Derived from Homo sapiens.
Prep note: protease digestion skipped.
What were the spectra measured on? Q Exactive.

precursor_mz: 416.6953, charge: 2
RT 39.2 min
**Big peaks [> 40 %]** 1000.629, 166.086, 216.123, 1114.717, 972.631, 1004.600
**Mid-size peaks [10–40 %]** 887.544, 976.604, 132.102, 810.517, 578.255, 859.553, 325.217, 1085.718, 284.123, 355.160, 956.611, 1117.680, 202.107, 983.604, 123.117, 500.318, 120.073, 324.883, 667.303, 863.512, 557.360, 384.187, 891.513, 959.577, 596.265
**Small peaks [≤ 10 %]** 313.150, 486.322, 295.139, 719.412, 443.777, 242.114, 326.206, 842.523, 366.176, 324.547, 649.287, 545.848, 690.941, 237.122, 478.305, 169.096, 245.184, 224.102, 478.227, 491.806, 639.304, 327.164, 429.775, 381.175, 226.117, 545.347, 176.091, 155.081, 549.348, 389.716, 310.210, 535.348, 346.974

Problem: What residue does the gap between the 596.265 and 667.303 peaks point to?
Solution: With a residue mass of 71.037, alanine (A) matches the gap of 71.038.

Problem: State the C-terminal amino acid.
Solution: That is phenylalanine (F).

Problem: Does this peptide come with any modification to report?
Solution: Negative.

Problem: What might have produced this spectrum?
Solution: APGEPGSAF, 98%

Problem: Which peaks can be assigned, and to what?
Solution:
* 166.086 = y1
* 169.096 = b2
* 226.117 = b3
* 237.122 = y2
* 327.164 = a4
* 355.160 = b4
* 381.175 = y4
* 478.227 = y5
* 578.255 = b7-H2O
* 596.265 = b7
* 639.304 = a8
* 649.287 = b8-H2O
* 667.303 = b8

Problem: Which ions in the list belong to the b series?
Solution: b2, b3, b4, b7 and b8.